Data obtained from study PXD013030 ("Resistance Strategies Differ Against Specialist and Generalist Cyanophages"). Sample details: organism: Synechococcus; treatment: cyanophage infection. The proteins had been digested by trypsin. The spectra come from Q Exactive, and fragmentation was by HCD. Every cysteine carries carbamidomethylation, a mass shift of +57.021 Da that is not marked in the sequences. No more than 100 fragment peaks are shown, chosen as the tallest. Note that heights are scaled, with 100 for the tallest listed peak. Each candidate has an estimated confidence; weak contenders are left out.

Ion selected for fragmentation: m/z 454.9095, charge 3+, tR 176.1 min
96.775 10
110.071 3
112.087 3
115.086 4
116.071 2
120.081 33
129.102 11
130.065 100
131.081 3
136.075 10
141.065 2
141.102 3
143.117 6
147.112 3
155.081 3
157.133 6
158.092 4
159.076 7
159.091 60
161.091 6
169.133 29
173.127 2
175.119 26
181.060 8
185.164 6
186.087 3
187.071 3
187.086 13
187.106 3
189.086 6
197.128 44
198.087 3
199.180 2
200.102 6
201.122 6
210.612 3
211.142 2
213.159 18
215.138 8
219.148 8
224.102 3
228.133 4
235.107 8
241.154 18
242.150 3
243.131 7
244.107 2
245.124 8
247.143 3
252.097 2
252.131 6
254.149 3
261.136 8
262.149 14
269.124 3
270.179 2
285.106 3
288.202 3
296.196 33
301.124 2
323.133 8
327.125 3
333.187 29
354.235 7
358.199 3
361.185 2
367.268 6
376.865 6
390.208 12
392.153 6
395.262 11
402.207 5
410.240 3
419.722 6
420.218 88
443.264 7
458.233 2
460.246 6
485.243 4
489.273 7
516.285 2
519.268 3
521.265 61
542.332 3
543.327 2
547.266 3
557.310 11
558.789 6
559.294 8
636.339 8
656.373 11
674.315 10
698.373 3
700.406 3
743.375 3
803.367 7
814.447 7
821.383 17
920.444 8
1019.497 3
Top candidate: VPVVFGGWTSASR (firm)
Calculated monoisotopic mass: 1361.7092 Da; Error: -1.8 ppm; Matched intensity: 55%; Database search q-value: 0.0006; Precursor neutral mass: 1361.707 Da; Order not fixed by the main ion series: V1-P2
Fragment assignments: 420.218 is y4, 521.265 is y5, 159.091 is immonium W, 197.128 is b2, 120.081 is immonium F, 296.196 is b3, 333.187 is y3, 169.133 is a2, 175.119 is y1, 821.383 is y8, 262.149 is y2, 395.262 is b4, 557.310 is internal-PVVFGG, 656.373 is b7, 219.148 is internal-VF-CO, 245.124 is y2-NH3, 261.136 is y5++, 159.076 is internal-SA, 443.264 is internal-PVVF, 161.091 is internal-TS-CO, 367.268 is a4, 189.086 is internal-TS, 252.131 is y5-H2O++, 402.207 is y4-H2O, 158.092 is y1-NH3, 542.332 is b5, 247.143 is internal-VF, 112.087 is immonium R-NH3, 131.081 is internal-SA-CO, 210.612 is y4++, 244.107 is internal-GW, 141.065 is internal-SA-H2O, 361.185 is internal-VFGG